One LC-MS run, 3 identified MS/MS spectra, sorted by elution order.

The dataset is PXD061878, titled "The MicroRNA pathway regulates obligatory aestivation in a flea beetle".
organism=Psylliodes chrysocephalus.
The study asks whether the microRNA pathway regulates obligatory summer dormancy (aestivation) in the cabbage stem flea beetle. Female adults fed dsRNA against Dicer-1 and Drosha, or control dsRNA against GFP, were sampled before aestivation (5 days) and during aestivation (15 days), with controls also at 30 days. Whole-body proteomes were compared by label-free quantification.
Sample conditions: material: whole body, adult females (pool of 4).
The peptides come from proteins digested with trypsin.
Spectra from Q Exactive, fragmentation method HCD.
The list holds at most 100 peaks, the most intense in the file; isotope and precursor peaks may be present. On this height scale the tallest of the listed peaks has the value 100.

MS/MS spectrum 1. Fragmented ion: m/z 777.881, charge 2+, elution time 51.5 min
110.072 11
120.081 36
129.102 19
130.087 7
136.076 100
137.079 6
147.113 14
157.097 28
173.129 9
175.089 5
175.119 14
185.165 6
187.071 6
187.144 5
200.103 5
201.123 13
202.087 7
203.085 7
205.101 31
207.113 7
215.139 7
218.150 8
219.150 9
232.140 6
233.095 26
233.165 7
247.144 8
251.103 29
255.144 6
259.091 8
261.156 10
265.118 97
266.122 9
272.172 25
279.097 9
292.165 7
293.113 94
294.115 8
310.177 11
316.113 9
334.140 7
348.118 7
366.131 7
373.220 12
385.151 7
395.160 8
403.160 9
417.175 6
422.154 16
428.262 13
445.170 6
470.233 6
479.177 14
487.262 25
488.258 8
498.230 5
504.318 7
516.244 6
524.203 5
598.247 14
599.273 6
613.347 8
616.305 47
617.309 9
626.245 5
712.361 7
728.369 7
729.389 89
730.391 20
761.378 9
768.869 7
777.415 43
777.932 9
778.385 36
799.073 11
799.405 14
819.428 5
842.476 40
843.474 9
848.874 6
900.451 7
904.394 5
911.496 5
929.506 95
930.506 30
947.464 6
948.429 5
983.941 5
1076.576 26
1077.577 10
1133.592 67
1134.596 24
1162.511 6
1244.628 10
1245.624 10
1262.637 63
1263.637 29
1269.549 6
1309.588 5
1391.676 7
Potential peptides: {"YEEGFSILENTPR": "high, 90%"}
Matched intensity: 67%
Cleavages seen: 12 of 12
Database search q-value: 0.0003
Taxon: Psylliodes chrysocephalus
Residues whose order the peaks leave open: none
Peak annotations: 120.081 immonium F, 136.076 immonium Y, 137.079 immonium Y iso1, 173.129 int SI-28, 175.119 y1, 187.071 int EG, 201.123 int SI, 255.144 y2-17, 259.091 int EE, 265.118 a2, 266.122 a2 iso1, 272.172 y2, 293.113 b2, 294.115 b2 iso1, 316.113 int EEG, 334.140 int EGF, 373.220 y3, 422.154 b3, 470.233 y4-17, 479.177 b4, 487.262 y4, 598.247 a5, 599.273 y5-17, 616.305 y5, 617.309 y5 iso1, 626.245 b5, 712.361 y6-17, 729.389 y6, 730.391 y6 iso1, 768.869 parent-18(2+), 842.476 y7, 843.474 y7 iso1, 911.496 y8-18, 929.506 y8, 930.506 y8 iso1, 1076.576 y9, 1077.577 y9 iso1, 1133.592 y10, 1134.596 y10 iso1, 1244.628 y11-18, 1245.624 y11-18 iso1, 1262.637 y11, 1263.637 y11 iso1, 1391.676 y12

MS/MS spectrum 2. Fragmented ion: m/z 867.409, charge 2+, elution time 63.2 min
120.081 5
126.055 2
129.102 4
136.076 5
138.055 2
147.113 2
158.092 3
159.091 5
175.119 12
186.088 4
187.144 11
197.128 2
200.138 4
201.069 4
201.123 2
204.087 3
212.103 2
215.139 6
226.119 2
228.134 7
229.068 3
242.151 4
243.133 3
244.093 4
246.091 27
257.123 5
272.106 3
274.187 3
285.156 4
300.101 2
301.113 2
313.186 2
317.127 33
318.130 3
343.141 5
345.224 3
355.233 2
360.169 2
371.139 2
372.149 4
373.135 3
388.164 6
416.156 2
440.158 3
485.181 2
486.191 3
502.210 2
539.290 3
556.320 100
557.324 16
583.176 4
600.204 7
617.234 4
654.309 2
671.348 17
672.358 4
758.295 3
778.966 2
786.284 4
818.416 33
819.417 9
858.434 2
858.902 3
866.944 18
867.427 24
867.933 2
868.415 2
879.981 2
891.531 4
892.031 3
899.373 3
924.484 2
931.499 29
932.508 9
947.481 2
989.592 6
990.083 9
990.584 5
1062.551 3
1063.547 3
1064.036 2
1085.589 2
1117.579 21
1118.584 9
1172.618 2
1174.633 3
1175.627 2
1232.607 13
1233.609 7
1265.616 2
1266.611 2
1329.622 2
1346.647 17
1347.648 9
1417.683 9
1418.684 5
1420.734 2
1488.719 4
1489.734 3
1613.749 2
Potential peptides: {"MNAANDWLFDPNAVR": "very high, 99%"}
Matched intensity: 69%
Cleavages seen: 12 of 14
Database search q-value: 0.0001
Taxon: Psylliodes chrysocephalus
Residues whose order the peaks leave open: M1-N2, P11-N12
Peak annotations: 120.081 immonium F, 158.092 y1-17, 159.091 immonium W, 175.119 y1, 186.088 int NA, 212.103 int PN, 246.091 b2, 257.123 int NAA, 274.187 y2, 285.156 int NAV, 300.101 b3-17, 301.113 int AND, 317.127 b3, 318.130 b3 iso1, 345.224 y3, 360.169 a4, 371.139 b4-17, 372.149 int AAND, 388.164 b4, 416.156 int NDW, 485.181 b5-17, 502.210 b5, 539.290 y5-17, 556.320 y5, 557.324 y5 iso1, 600.204 b6-17, 617.234 b6, 671.348 y6, 786.284 b7-17, 818.416 y7, 819.417 y7 iso1, 899.373 b8-17, 931.499 y8, 932.508 y8 iso1, 1117.579 y9, 1118.584 y9 iso1, 1232.607 y10, 1233.609 y10 iso1, 1329.622 y11-17, 1346.647 y11, 1347.648 y11 iso1, 1417.683 y12, 1418.684 y12 iso1, 1488.719 y13, 1489.734 y13 iso1

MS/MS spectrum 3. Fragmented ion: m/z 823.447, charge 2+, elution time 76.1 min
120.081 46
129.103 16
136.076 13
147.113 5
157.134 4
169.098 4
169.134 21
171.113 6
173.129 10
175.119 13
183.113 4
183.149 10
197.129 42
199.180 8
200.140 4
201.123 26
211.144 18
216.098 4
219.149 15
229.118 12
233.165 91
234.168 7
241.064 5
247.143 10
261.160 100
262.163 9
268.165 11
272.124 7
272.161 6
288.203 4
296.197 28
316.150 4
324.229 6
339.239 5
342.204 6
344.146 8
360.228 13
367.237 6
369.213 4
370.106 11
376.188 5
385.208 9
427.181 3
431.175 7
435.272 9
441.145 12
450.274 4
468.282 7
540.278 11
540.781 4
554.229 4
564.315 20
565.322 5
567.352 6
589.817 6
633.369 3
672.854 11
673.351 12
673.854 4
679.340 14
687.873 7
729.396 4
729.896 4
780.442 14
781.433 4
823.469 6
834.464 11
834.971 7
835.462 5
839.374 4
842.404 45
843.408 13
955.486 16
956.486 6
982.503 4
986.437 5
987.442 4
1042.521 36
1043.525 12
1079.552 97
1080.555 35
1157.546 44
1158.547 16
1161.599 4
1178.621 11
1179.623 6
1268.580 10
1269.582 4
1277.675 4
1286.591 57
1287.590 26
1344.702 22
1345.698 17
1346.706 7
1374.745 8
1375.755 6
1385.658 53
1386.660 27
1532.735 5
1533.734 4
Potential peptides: {"SLAPVVPSDFPFTIR": "high, 90%"}
Matched intensity: 27%
Cleavages seen: 10 of 14
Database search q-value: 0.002
Taxon: Psylliodes chrysocephalus
Residues whose order the peaks leave open: S1-L2, S8-D9, P11-T13
Peak annotations: 120.081 immonium F, 173.129 a2, 175.119 y1, 183.113 b2-18, 201.123 b2, 268.165 int APV, 272.161 b3, 288.203 y2, 296.197 int PVV, 367.237 int APVV, 369.213 b4, 450.274 b5-18, 468.282 b5, 540.278 y9(2+), 540.781 y9(2+) iso1, 567.352 b6, 589.817 y10(2+), 633.369 y5, 687.873 y12(2+), 780.442 y6, 982.503 y8, 1079.552 y9, 1080.555 y9 iso1, 1161.599 y10-17, 1178.621 y10, 1179.623 y10 iso1, 1277.675 y11, 1374.745 y12, 1375.755 y12 iso1